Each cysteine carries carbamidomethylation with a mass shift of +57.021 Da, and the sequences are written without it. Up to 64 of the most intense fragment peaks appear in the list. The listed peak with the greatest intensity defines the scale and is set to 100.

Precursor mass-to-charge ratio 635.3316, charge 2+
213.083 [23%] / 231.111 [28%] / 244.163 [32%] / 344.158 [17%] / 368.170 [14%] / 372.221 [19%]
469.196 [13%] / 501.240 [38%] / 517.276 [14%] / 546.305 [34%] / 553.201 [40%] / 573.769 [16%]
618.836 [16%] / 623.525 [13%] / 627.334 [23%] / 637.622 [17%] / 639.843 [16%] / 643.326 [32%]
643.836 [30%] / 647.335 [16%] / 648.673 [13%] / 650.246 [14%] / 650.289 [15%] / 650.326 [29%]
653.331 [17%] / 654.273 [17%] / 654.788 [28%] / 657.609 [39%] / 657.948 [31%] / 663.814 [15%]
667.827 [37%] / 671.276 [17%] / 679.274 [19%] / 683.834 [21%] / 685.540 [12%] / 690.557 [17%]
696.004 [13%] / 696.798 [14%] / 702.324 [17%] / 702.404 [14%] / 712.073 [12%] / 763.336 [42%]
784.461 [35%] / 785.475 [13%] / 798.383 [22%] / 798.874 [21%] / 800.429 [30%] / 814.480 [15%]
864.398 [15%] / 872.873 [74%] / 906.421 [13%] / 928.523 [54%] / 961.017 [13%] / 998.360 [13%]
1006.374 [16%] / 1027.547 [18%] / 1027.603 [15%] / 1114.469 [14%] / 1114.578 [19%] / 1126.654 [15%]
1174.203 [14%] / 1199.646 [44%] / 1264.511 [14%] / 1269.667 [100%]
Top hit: ELENPEIINAK 0.60
Annotated peaks: 784.461 is y7; 1027.547 is y9 +EN; 469.196 is b4-NH3; 1269.667 is precursor

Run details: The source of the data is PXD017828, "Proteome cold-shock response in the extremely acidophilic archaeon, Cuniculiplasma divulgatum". Source organism: Cuniculiplasma divulgatum. The proteins had been digested by trypsin.